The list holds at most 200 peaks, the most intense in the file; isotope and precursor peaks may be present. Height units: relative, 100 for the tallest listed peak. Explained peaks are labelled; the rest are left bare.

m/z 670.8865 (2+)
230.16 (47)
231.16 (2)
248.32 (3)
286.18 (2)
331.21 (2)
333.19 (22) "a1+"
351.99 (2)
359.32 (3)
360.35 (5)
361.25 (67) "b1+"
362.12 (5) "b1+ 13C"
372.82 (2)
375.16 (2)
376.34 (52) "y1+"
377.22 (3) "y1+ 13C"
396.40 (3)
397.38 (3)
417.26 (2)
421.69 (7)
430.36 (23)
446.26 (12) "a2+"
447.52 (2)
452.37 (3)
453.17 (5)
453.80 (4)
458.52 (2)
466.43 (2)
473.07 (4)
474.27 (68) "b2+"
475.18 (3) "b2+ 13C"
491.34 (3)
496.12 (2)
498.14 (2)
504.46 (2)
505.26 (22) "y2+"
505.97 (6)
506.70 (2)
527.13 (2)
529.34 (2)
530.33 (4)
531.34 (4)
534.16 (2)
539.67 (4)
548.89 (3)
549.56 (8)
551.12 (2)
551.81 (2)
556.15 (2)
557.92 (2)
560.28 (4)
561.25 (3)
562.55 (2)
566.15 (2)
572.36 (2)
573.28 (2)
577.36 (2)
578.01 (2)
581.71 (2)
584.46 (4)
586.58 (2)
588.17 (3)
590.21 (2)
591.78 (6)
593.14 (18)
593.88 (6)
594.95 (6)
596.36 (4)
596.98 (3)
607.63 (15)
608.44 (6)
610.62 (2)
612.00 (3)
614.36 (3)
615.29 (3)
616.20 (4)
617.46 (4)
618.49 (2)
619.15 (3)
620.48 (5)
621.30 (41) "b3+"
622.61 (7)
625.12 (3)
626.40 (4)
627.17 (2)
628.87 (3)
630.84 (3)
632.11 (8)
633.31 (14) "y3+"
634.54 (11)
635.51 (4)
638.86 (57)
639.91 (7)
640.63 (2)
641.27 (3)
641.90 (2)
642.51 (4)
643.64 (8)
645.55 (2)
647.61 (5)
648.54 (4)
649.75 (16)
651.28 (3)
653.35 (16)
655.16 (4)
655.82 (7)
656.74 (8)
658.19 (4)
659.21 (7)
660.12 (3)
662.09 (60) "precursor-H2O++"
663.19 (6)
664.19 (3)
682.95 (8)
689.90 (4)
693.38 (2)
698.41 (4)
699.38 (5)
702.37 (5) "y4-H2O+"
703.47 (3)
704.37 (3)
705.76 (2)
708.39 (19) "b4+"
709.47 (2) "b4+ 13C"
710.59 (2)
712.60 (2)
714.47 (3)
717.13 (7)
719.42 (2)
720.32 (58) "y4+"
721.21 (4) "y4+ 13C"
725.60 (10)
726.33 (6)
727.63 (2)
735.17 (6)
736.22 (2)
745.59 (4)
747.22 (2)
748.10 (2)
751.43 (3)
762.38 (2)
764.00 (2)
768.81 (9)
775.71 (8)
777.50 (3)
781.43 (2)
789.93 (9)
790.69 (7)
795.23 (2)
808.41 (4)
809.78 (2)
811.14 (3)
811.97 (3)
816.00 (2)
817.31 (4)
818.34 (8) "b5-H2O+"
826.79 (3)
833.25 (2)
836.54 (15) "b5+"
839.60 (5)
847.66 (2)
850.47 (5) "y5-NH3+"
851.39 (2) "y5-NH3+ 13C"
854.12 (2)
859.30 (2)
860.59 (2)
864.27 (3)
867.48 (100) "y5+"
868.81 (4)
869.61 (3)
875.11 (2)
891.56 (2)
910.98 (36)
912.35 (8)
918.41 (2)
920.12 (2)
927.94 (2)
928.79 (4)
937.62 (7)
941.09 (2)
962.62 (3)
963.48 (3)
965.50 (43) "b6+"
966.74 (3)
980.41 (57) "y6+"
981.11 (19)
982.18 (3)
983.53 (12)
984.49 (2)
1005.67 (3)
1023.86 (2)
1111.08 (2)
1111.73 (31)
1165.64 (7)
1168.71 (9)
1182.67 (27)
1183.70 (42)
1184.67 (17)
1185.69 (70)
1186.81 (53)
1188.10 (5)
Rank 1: [TMT6plex]-MIFSQEK[TMT6plex]
Assignment confidence: very strong, 99%
PTMs: a TMT 6/10/11-plex tag on the N-terminus and a TMT 6/10/11-plex tag on K7
Calculated monoisotopic mass: 1339.7576 Da
Explained intensity: 39%
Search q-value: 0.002
Source protein: Thioredoxin reductase (PAPYR_1168, A0ABQ8US97)
Position in protein: 98-104
Protein's organism: Paratrimastix pyriformis
Peptide ends: one end was not made by the enzyme
Order taken from the database: none

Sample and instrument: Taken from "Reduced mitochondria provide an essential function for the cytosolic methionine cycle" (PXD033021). Source species: Paratrimastix pyriformis. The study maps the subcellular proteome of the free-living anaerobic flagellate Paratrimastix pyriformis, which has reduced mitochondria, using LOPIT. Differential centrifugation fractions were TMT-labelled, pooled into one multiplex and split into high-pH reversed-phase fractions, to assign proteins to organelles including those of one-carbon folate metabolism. Sample details: material: cells; tmt channels: differential centrifugation subcellular fractions (LOPIT). Protein digestion was performed with trypsin. Acquisition: CID on Orbitrap Fusion. Fragment masses are of low resolution, good to about 0.5 m/z.